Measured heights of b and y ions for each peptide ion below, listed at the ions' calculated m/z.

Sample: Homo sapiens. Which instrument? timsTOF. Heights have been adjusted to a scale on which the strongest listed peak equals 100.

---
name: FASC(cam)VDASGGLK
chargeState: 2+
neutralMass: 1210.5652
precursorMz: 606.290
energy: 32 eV
mz_array: [260.197, 306.145, 317.218, 374.240, 461.272, 532.309, 565.244, 647.336, 746.404, 906.435, 993.467, 1064.504, 1065.467]
intensity_array: [47, 59, 36, 7, 31, 58, 48, 100, 87, 46, 47, 24, 5]
annotation: ["y2", "b3", "y3", "y4", "y5", "y6", "b5", "y7", "y8", "y9", "y10", "y11", "b11"]

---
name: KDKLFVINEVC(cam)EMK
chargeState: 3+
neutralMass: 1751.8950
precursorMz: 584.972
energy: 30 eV
mz_array: [278.153, 284.117, 407.196, 485.308, 567.227, 632.377, 666.295, 691.346, 731.445, 795.338, 812.907, 844.529, 909.380, 1022.465]
intensity_array: [54, 40, 55, 44, 45, 77, 43, 12, 100, 38, 50, 23, 29, 5]
annotation: ["y2", "y4++", "y3", "b4", "y4", "b5", "y5", "y11++", "b6", "y6", "y13++", "b7", "y7", "y8"]

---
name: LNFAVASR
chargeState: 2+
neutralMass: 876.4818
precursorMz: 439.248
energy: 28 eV
mz_array: [333.188, 375.203, 432.257, 446.240, 503.294, 650.362, 764.405]
intensity_array: [34, 22, 51, 38, 72, 100, 73]
annotation: ["y3", "b3", "y4", "b4", "y5", "y6", "y7"]

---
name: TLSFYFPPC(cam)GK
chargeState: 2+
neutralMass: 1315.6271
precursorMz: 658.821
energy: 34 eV
mz_array: [449.239, 461.218, 558.270, 612.303, 705.339, 856.424, 868.402, 1102.503]
intensity_array: [69, 66, 100, 49, 54, 16, 40, 29]
annotation: ["b4", "y4", "y5", "b5", "y6", "b7", "y7", "y9"]

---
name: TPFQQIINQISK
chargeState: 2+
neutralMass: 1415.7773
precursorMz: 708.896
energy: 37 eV
mz_array: [346.176, 347.229, 474.235, 475.287, 589.330, 602.293, 702.414, 715.377, 815.499, 828.461, 942.504, 943.557, 1071.616, 1218.684]
intensity_array: [99, 50, 76, 38, 68, 68, 84, 34, 91, 54, 51, 100, 80, 29]
annotation: ["b3", "y3", "b4", "y4", "y5", "b5", "y6", "b6", "y7", "b7", "b8", "y8", "y9", "y10"]

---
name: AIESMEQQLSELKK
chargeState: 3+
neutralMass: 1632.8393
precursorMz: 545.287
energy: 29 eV
mz_array: [275.208, 388.292, 487.287, 517.334, 551.809, 604.366, 660.845, 717.451, 725.366, 845.509, 973.568, 1102.610, 1233.651]
intensity_array: [16, 23, 62, 100, 81, 40, 69, 69, 62, 37, 24, 40, 17]
annotation: ["y2", "y3", "y8++", "y4", "y9++", "y5", "y11++", "y6", "y12++", "y7", "y8", "y9", "y10"]